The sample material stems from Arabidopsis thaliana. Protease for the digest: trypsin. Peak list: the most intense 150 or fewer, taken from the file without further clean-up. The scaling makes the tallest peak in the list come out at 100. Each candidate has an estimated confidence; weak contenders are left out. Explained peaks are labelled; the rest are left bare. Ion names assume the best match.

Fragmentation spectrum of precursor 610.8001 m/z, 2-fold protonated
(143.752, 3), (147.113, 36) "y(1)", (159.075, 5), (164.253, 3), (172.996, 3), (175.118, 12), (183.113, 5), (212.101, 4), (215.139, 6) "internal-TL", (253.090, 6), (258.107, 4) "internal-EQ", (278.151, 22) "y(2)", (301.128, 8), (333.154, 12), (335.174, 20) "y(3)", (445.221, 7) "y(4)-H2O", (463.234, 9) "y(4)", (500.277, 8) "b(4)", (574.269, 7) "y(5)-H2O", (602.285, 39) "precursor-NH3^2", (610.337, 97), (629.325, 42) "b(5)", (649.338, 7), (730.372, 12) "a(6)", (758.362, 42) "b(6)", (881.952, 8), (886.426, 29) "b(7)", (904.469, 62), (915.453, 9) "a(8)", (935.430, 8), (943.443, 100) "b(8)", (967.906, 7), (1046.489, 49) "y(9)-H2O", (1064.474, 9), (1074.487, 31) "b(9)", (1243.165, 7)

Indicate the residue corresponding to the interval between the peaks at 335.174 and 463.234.
It works out to 128.060, which fits glutamine (Q) (residue mass 128.059).

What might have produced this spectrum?
RETLEEQGMK
Confidence: 99%
Could also be: none found